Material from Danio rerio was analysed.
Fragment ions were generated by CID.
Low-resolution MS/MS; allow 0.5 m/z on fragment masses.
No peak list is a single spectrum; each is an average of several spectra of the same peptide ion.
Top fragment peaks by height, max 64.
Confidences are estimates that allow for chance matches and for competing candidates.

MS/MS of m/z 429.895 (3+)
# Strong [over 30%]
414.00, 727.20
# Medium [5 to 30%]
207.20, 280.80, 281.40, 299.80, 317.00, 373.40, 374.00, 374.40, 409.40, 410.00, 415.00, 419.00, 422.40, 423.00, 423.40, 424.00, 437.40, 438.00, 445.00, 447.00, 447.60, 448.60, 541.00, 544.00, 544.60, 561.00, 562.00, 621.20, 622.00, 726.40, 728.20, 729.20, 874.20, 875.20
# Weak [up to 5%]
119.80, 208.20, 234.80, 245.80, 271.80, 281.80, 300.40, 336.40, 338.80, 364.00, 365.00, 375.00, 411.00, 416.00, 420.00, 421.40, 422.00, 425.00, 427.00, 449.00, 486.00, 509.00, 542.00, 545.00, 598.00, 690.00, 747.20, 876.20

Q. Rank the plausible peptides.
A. AEAGVLGEFPAAR (99%)

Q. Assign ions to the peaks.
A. y3 (317.00), y4 (414.00), y5 (561.00), y7 (747.20), y7^2 (374.00), b6 (541.00), b7^2 (299.80), b8 (727.20), b8^2 (364.00), b9 (874.20), b9^2 (437.40), b10^2 (486.00), b5-18 (410.00), y11^2 or y5-17 (544.00), immonium F (119.80), y4 iso1 (415.00), b6 iso1 (542.00), y5 iso1 (562.00), b8 iso1 (728.20), b9 iso1 (875.20)